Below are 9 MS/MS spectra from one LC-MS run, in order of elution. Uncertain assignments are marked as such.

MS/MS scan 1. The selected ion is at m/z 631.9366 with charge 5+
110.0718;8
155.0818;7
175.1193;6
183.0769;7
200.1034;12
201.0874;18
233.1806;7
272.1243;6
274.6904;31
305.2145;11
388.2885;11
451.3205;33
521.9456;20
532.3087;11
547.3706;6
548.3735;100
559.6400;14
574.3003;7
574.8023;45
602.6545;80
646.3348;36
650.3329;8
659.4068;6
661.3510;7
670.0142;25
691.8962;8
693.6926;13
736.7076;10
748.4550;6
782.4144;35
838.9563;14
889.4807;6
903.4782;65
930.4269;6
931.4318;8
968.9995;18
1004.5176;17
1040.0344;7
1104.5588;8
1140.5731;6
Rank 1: [TMTpro]-RPRPHDEELEIEMAAEAQAEPK[TMTpro] via the M+1 peak 0.95
What each peak is:
| m/z | ion |
|---|---|
| 451.3205 | y1 +K[TMTpro] |
| 548.3735 | y2 +P |
| 274.6904 | y2²⁺ |
| 748.4550 | y4 +AE |
| 532.3087 | b6²⁺ |
| 661.3510 | b8²⁺ +EE |
| 782.4144 | b10²⁺ +LE |
| 521.9456 | b10³⁺ |
| 838.9563 | b11²⁺ +I |
| 559.6400 | b11³⁺ |
| 903.4782 | b12²⁺ +E |
| 602.6545 | b12³⁺ |
| 968.9995 | b13²⁺ +M |
| 646.3348 | b13³⁺ |
| 1004.5176 | b14²⁺ +A |
| 670.0142 | b14³⁺ |
| 1040.0344 | b15²⁺ +A |
| 693.6926 | b15³⁺ |
| 1104.5588 | b16²⁺ +E |
| 736.7076 | b16³⁺ |
| 659.4068 | y3-H2O |
| 183.0769 | int AE-H2O |
| 200.1034 | int AQ |
| 201.0874 | int AE |
| 272.1243 | int AAE |
| 110.0718 | Imm-H |
| 305.2145 | intact tag |

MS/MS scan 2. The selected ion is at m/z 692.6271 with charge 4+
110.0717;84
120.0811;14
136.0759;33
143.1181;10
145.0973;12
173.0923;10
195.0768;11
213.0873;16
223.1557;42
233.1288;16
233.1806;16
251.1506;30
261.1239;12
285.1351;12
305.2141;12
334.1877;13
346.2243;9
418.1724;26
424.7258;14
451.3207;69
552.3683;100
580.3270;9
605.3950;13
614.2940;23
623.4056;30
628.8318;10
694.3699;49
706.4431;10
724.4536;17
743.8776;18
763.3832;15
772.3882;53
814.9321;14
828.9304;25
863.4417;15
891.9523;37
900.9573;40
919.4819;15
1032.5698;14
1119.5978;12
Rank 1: [TMTpro]-TSSNPGALSHETGLSGLETATK[TMTpro] via the M+1 peak 0.99
What each peak is:
| m/z | ion |
|---|---|
| 451.3207 | y1 +K[TMTpro] |
| 552.3683 | y2 +T |
| 623.4056 | y3 +A |
| 724.4536 | y4 +T |
| 580.3270 | b3 +[TMTpro]-TSS |
| 694.3699 | b4 +N |
| 919.4819 | b7 +PGA |
| 1032.5698 | b8 +L |
| 1119.5978 | b9 +S |
| 628.8318 | b10²⁺ +H |
| 743.8776 | b12²⁺ +ET |
| 772.3882 | b13²⁺ +G |
| 828.9304 | b14²⁺ +L |
| 900.9573 | b16²⁺ +SG |
| 605.3950 | y3-H2O |
| 706.4431 | y4-H2O |
| 763.3832 | b13-H2O²⁺ |
| 863.4417 | b15-H2O²⁺ |
| 891.9523 | b16-H2O²⁺ |
| 145.0973 | int TA-CO |
| 173.0923 | int TA |
| 110.0717 | Imm-H |
| 305.2141 | intact tag |

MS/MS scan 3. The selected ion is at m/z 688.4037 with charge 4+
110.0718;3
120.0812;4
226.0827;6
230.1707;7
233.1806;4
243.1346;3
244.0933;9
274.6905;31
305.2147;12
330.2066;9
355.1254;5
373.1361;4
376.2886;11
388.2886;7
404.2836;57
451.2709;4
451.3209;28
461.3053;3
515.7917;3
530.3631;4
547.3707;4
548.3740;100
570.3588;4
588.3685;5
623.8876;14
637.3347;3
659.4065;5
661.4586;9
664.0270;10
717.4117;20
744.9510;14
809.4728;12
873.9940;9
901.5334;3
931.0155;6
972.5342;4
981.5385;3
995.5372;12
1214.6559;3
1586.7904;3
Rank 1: [TMTpro]-VPSEPK[TMTpro]ELEENEVIPK[TMTpro] via the M+1 peak 0.99
What each peak is:
| m/z | ion |
|---|---|
| 451.3209 | y1 +K[TMTpro] |
| 548.3740 | y2 +P |
| 274.6905 | y2²⁺ |
| 661.4586 | y3 +I |
| 404.2836 | b1 +[TMTpro]-V |
| 588.3685 | b3 +PS |
| 717.4117 | b4 +E |
| 623.8876 | b6²⁺ +PK[TMTpro] |
| 744.9510 | b8²⁺ +EL |
| 809.4728 | b9²⁺ +E |
| 873.9940 | b10²⁺ +E |
| 931.0155 | b11²⁺ +N |
| 995.5372 | b12²⁺ +E |
| 530.3631 | y2-H2O |
| 570.3588 | b3-H2O |
| 376.2886 | a1 |
| 226.0827 | int EN-H2O |
| 243.1346 | int EL |
| 244.0933 | int EN |
| 355.1254 | int EEN-H2O |
| 373.1361 | int EEN |
| 659.4065 | int EPK[TMTpro] |
| 901.5334 | int PK[TMTpro]ELE |
| 972.5342 | int PSEPK[TMTpro]E |
| 305.2147 | intact tag |

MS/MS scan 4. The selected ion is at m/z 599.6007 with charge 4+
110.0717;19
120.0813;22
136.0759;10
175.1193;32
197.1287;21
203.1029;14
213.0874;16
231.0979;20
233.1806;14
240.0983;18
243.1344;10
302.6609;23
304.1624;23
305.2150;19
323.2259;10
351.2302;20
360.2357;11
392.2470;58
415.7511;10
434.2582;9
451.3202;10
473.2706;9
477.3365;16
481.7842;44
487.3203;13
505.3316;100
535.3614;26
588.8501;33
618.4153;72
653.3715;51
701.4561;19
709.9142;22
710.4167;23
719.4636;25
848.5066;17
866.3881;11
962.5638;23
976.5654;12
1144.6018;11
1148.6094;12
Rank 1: [TMTpro]-SILTEQLETIPK[TMTpro]EER via the M+1 peak 0.99
What each peak is:
| m/z | ion |
|---|---|
| 175.1193 | y1 +R |
| 304.1624 | y2 +E |
| 962.5638 | y5 +PK[TMTpro]E |
| 481.7842 | y5²⁺ |
| 588.8501 | y7²⁺ +TI |
| 653.3715 | y8²⁺ +E |
| 709.9142 | y9²⁺ +L |
| 392.2470 | b1 +[TMTpro]-S |
| 505.3316 | b2 +I |
| 618.4153 | b3 +L |
| 719.4636 | b4 +T |
| 848.5066 | b5 +E |
| 976.5654 | b6 +Q |
| 473.2706 | y5-NH3²⁺ |
| 487.3203 | b2-H2O |
| 701.4561 | b4-H2O |
| 477.3365 | a2 |
| 203.1029 | int TE-CO |
| 213.0874 | int TE-H2O |
| 231.0979 | int TE |
| 243.1344 | int LE |
| 305.2150 | intact tag |
| 710.4167 | y9²⁺ isotope |

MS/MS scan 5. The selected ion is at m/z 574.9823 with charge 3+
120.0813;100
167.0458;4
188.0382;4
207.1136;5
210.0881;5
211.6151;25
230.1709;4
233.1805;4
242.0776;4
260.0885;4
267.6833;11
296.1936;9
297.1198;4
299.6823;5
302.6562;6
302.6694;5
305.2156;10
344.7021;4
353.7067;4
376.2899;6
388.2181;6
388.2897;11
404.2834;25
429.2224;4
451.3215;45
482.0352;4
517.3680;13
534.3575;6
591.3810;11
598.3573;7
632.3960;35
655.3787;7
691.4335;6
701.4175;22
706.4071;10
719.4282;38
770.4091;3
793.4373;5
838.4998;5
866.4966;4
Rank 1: [TMTpro]-VLDSFSN[Deamidated]GM[Oxidation]K[TMTpro] 0.90
What each peak is:
| m/z | ion |
|---|---|
| 451.3215 | y1 +K[TMTpro] |
| 598.3573 | y2 +M[Oxidation] |
| 299.6823 | y2²⁺ |
| 655.3787 | y3 +G |
| 770.4091 | y4 +N[Deamidated] |
| 429.2224 | y5²⁺ +S |
| 404.2834 | b1 +[TMTpro]-V |
| 517.3680 | b2 +L |
| 632.3960 | b3 +D |
| 719.4282 | b4 +S |
| 866.4966 | b5 +F |
| 534.3575 | y2-CH4SO |
| 267.6833 | y2-CH4SO²⁺ |
| 591.3810 | y3-CH4SO |
| 706.4071 | y4-CH4SO |
| 793.4373 | y5-CH4SO |
| 701.4175 | b4-H2O |
| 376.2899 | a1 |
| 691.4335 | a4 |
| 838.4998 | a5 |
| 242.0776 | int SN[Deamidated]G-H2O |
| 260.0885 | int SN[Deamidated]G |
| 120.0813 | Imm-F |
| 305.2156 | intact tag |

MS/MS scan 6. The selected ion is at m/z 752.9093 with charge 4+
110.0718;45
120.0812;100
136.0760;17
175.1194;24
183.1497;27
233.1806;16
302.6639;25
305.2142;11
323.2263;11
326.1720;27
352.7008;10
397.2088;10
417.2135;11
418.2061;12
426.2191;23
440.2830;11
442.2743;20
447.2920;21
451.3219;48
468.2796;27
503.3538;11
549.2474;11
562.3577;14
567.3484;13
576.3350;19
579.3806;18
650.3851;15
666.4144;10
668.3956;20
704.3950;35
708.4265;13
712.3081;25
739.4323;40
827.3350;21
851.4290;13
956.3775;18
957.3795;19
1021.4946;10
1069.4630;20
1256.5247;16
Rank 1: [TMTpro]-AAEQM[Oxidation]STLPIDAPSPLENLEQK[TMTpro] via the M+2 peak 0.90
What each peak is:
| m/z | ion |
|---|---|
| 451.3219 | y1 +K[TMTpro] |
| 579.3806 | y2 +Q |
| 708.4265 | y3 +E |
| 468.2796 | y5²⁺ +NL |
| 447.2920 | b2 +[TMTpro]-AA |
| 576.3350 | b3 +E |
| 704.3950 | b4 +Q |
| 851.4290 | b5 +M[Oxidation] |
| 562.3577 | y2-NH3 |
| 1021.4946 | b7-H2O |
| 326.1720 | int PID |
| 397.2088 | int PIDA |
| 305.2142 | intact tag |

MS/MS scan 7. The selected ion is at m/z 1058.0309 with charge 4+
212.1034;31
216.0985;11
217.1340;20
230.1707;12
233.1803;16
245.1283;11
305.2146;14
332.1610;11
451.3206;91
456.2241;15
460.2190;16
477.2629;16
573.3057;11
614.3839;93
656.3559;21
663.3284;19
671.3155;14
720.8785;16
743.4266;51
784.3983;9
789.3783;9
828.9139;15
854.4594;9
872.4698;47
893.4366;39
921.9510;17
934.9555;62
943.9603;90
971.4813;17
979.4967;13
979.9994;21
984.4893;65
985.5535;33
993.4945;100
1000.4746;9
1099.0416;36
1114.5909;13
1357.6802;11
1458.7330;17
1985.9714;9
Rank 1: [TMTpro]-GDADTK[TMTpro]DESEETVPNPFSQLTDQELEEYK[TMTpro] via the M+2 peak 0.80; [TMTpro]-GDADTK[TMTpro]DESEETVPNPFSQ[Deamidated]LTDQELEEYK[TMTpro] via the M+1 peak 0.15
The 1 Da shift has two readings: isotope or deamidation.
What each peak is for the leading candidate:
| m/z | ion |
|---|---|
| 451.3206 | y1 +K[TMTpro] |
| 614.3839 | y2 +Y |
| 743.4266 | y3 +E |
| 872.4698 | y4 +E |
| 985.5535 | y5 +L |
| 1114.5909 | y6 +E |
| 1357.6802 | y8 +DQ |
| 1458.7330 | y9 +T |
| 477.2629 | b2 +[TMTpro]-GD |
| 663.3284 | b4 +AD |
| 656.3559 | b7²⁺ +TK[TMTpro]D |
| 720.8785 | b8²⁺ +E |
| 828.9139 | b10²⁺ +SE |
| 893.4366 | b11²⁺ +E |
| 943.9603 | b12²⁺ +T |
| 1985.9714 | b13 +V |
| 993.4945 | b13²⁺ |
| 1099.0416 | b15²⁺ +PN |
| 854.4594 | y4-H2O |
| 934.9555 | b12-H2O²⁺ |
| 984.4893 | b13-H2O²⁺ |
| 212.1034 | int PN |
| 216.0985 | int SQ |
| 217.1340 | int PF-CO |
| 245.1283 | int PF |
| 332.1610 | int PFS |
| 456.2241 | int PNPF |
| 460.2190 | int PFSQ |
| 573.3057 | int PFSQL |
| 671.3155 | int PNPFSQ |
| 305.2146 | intact tag |

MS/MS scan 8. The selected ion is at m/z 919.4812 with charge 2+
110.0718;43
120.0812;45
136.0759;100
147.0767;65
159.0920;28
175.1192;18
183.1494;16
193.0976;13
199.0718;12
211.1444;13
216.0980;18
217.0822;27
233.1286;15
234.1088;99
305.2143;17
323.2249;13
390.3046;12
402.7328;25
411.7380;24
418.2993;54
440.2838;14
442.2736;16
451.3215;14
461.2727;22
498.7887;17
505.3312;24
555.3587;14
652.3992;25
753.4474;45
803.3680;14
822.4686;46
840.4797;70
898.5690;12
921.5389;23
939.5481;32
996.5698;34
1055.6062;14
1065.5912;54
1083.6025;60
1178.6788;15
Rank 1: [TMTpro]-LSFTSVGSITSGYSQ 0.99
What each peak is:
| m/z | ion |
|---|---|
| 147.0767 | y1 +Q |
| 234.1088 | y2 +S |
| 418.2993 | b1 +[TMTpro]-L |
| 505.3312 | b2 +S |
| 652.3992 | b3 +F |
| 753.4474 | b4 +T |
| 840.4797 | b5 +S |
| 939.5481 | b6 +V |
| 996.5698 | b7 +G |
| 1083.6025 | b8 +S |
| 216.0980 | y2-H2O |
| 217.0822 | y2-NH3 |
| 822.4686 | b5-H2O |
| 921.5389 | b6-H2O |
| 1065.5912 | b8-H2O |
| 1178.6788 | b9-H2O |
| 390.3046 | a1 |
| 1055.6062 | a8 |
| 120.0812 | Imm-F |
| 136.0759 | Imm-Y |
| 305.2143 | intact tag |

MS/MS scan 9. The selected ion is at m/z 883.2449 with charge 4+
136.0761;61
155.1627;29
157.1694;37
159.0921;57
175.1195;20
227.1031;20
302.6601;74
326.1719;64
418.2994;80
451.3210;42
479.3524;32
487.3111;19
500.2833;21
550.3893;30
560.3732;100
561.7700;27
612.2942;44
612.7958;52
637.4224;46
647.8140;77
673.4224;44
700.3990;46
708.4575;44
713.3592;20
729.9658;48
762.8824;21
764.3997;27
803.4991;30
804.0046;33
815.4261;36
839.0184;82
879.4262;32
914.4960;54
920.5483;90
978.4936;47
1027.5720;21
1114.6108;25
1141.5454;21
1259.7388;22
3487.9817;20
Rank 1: [TMTpro]-IPTAK[TMTpro]PELFAYPLDWSIVDSILM[Oxidation]ER via the M+1 peak 0.90
What each peak is:
| m/z | ion |
|---|---|
| 175.1195 | y1 +R |
| 764.3997 | y6 |
| 879.4262 | y7 +D |
| 978.4936 | y8 +V |
| 418.2994 | b1 +[TMTpro]-I |
| 560.3732 | b5²⁺ |
| 673.4224 | b7²⁺ +PE |
| 729.9658 | b8²⁺ +L |
| 803.4991 | b9²⁺ +F |
| 839.0184 | b10²⁺ +A |
| 920.5483 | b11²⁺ +Y |
| 500.2833 | y4-CH4SO |
| 700.3990 | y6-CH4SO |
| 815.4261 | y7-CH4SO |
| 914.4960 | y8-CH4SO |
| 1114.6108 | y10-CH4SO |
| 227.1031 | int PE |
| 326.1719 | int PLD |
| 136.0761 | Imm-Y |
| 159.0921 | Imm-W |
| 804.0046 | b9²⁺ isotope |

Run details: Source organism: Mus musculus. The study used XRNAX RNA-protein interactome capture after UV crosslinking of mouse brain homogenates to profile RNA-bound proteins in dysmyelinated (shiverer) brain compared with wild type, alongside whole brain proteomics. Homogenization by cryo-pulverization or Dounce homogenization was also compared. Samples were TMT-multiplexed, so each run holds several conditions. Trizol phase separation; XRNAX interphase extraction after 254 nm UV crosslinking, silica purification, RNase A; trypsin digestion, on-column TMT labelling, high-pH fractionation; nano-LC PepMap C18, Q Exactive HF-X, HCD, data-dependent acquisition. The sample: material: whole brain. The peptides result from digestion with trypsin. Which instrument and fragmentation? Q Exactive HF-X and HCD.